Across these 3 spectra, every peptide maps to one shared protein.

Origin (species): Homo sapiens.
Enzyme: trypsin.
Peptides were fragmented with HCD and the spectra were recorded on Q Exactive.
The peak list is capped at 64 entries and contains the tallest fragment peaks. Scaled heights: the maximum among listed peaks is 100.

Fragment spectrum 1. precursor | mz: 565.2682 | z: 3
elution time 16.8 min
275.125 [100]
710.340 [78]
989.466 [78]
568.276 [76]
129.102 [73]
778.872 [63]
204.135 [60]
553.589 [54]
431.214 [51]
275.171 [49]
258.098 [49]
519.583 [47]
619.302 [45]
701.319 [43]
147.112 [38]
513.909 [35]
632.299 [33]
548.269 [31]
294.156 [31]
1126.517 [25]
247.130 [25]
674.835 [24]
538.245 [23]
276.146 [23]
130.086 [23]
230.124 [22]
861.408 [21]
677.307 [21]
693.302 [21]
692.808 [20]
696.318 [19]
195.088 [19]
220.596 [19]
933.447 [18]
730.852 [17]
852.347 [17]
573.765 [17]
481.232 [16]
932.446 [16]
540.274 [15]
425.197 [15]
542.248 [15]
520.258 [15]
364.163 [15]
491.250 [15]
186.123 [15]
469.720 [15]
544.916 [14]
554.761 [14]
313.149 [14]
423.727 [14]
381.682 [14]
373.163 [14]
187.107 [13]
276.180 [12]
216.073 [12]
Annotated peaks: 147.112 is y1 | 204.135 is y2 | 275.171 is y3 | 491.250 is y5 | 548.269 is y6 | 619.302 is y7 | 861.408 is y9 | 932.446 is y10 | 989.466 is y11 | 1126.517 is y12 | 632.299 is y13²⁺ | 710.340 is y15²⁺ | 778.872 is y16²⁺ | 519.583 is y16³⁺ | 275.125 is b2 | 431.214 is b4 | 568.276 is b5 | 381.682 is b7²⁺ | 538.245 is b10²⁺ | 573.765 is b11²⁺ | 129.102 is y1-H2O | 130.086 is y1-NH3 | 186.123 is y2-H2O | 187.107 is y2-NH3 | 554.761 is y12-H2O²⁺ | 701.319 is b14-H2O²⁺ | 247.130 is a2 | 195.088 is int HG | 294.156 is int HGV | 933.447 is y10 isotope
Plausible peptides: {"HHGVHHGANQAGSEAGK": "99%"}

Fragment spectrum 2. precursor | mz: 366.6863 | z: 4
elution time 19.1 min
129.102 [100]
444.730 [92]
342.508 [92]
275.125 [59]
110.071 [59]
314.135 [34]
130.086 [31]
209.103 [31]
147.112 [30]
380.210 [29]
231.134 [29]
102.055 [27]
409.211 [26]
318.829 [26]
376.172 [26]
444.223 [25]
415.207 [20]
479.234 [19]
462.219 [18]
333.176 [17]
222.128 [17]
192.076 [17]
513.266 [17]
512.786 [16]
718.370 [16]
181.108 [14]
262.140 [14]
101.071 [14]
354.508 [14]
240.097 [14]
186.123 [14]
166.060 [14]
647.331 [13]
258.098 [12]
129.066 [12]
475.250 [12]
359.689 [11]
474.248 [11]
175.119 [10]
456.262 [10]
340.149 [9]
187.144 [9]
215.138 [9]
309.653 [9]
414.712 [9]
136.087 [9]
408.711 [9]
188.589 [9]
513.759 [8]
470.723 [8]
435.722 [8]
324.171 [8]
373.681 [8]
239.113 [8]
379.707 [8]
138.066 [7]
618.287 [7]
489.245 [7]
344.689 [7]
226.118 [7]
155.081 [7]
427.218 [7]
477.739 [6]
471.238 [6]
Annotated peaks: 147.112 is y1 | 262.140 is y2 | 333.176 is y3 | 462.219 is y4 | 647.331 is y6 | 324.171 is y6²⁺ | 718.370 is y7 | 359.689 is y7²⁺ | 275.125 is b2 | 138.066 is b2²⁺ | 376.172 is b3 | 188.589 is b3²⁺ | 309.653 is b5²⁺ | 373.681 is b6²⁺ | 129.102 is y1-H2O | 130.086 is y1-NH3 | 414.712 is y8-H2O²⁺ | 415.207 is y8-NH3²⁺ | 479.234 is y9-H2O²⁺ | 471.238 is b4-H2O | 101.071 is Imm-Q | 102.055 is Imm-E | 110.071 is Imm-H
Plausible peptides: {"HHTLEQAGKEADK": "99%"}

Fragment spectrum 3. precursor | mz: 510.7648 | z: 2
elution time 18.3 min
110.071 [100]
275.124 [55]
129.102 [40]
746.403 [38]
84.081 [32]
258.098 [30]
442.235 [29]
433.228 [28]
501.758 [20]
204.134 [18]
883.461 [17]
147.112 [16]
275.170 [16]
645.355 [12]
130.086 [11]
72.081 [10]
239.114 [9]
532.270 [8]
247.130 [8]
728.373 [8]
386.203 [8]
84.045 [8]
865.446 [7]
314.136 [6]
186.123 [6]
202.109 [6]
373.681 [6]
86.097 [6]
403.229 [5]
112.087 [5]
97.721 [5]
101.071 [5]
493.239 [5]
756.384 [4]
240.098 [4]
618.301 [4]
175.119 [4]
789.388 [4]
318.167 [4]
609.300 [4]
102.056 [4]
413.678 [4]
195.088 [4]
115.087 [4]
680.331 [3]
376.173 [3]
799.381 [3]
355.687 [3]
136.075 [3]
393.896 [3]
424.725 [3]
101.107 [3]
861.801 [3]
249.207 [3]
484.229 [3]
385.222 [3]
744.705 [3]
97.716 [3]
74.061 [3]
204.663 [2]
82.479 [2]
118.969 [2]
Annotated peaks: 147.112 is y1 | 204.134 is y2 | 275.170 is y3 | 403.229 is y4 | 532.270 is y5 | 645.355 is y6 | 746.403 is y7 | 883.461 is y8 | 442.235 is y8²⁺ | 275.124 is b2 | 376.173 is b3 | 618.301 is b5 | 373.681 is b6²⁺ | 129.102 is y1-H2O | 130.086 is y1-NH3 | 186.123 is y2-H2O | 385.222 is y4-H2O | 386.203 is y4-NH3 | 865.446 is y8-H2O | 433.228 is y8-H2O²⁺ | 799.381 is b7-H2O | 247.130 is a2 | 501.758 is parent-H2O²⁺ | 239.114 is int HT | 74.061 is Imm-T | 84.045 is Imm-E-H2O | 84.081 is Imm-K-NH3 | 86.097 is Imm-L/I | 101.071 is Imm-Q | 101.107 is Imm-K | 102.056 is Imm-E | 110.071 is Imm-H
Plausible peptides: {"HHTLEQAGK": "99%"}

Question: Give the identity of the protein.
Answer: Suprabasin (SBSN, Q6UWP8).

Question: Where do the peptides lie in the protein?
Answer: HHGVHHGANQAGSEAGK (135-151), HHTLEQAGK (463-471), HHTLEQAGKEADK (463-475).

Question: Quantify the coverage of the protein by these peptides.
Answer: Sequence coverage is 5% (30 of 590 residues).